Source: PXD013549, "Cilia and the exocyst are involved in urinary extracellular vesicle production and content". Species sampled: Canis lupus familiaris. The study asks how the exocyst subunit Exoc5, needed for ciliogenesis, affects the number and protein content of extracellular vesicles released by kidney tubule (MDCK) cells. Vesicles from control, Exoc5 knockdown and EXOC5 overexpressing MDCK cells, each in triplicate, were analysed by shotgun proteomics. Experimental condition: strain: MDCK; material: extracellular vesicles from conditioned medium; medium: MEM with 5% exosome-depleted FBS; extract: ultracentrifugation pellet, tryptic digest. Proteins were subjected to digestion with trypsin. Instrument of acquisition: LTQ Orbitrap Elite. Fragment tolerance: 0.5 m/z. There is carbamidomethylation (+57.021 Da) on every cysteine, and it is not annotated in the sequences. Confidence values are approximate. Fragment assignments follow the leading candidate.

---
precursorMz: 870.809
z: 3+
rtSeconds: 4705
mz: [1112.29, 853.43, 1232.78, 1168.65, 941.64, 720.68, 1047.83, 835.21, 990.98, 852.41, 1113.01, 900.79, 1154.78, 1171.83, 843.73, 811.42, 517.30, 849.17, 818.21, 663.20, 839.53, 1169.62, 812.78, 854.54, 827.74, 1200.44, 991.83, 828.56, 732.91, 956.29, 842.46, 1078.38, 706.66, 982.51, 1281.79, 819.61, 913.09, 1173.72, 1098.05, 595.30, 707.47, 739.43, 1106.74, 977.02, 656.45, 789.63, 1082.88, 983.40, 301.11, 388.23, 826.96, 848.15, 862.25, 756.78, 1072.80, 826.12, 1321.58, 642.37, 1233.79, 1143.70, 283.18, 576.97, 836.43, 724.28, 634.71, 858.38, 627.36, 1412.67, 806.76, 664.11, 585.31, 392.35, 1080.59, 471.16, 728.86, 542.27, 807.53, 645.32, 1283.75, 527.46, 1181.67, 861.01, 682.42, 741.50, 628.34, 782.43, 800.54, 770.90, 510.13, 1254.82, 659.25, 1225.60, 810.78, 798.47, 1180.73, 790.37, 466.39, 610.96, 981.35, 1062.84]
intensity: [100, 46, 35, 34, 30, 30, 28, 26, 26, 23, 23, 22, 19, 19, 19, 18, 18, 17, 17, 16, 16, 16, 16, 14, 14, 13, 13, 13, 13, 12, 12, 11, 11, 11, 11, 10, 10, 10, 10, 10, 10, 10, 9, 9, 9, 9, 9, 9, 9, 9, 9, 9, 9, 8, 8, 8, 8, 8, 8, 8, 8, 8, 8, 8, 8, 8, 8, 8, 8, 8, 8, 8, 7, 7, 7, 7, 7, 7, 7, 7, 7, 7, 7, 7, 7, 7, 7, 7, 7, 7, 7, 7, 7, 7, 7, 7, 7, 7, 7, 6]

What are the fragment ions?
388.23 -> y3 +IKK | 517.30 -> y4 +E | 1072.80 -> y11 | 1171.83 -> y12 +V | 900.79 -> y17++ | 1078.38 -> y20++ +PEE | 682.42 -> b6 | 811.42 -> b7 +E | 1080.59 -> b9 +LR | 720.68 -> b12++ +EDD | 798.47 -> b14++ +VG | 849.17 -> b15++ +T | 913.09 -> b17++ +GA | 941.64 -> b18++ +G | 990.98 -> b19++ +V | 1047.83 -> b20++ +L | 1112.29 -> b21++ +E | 1168.65 -> b22++ +I | 1232.78 -> b23++ +K | 839.53 -> y8-H2O | 789.63 -> b14-H2O++ | 1181.67 -> a10

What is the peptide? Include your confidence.
IVSRPEELREDDVGTGAGVLEIKK
Match probability: 0.99
Could also be: -

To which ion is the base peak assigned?
It is b21++ at m/z 1112.29: the first 21 residues (IVSRPEELREDDVGTGAGVLE), charge 2+.

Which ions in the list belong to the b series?
b6, b7, b9, b12, b14, b15, b17, b18, b19, b20, b21, b22 and b23.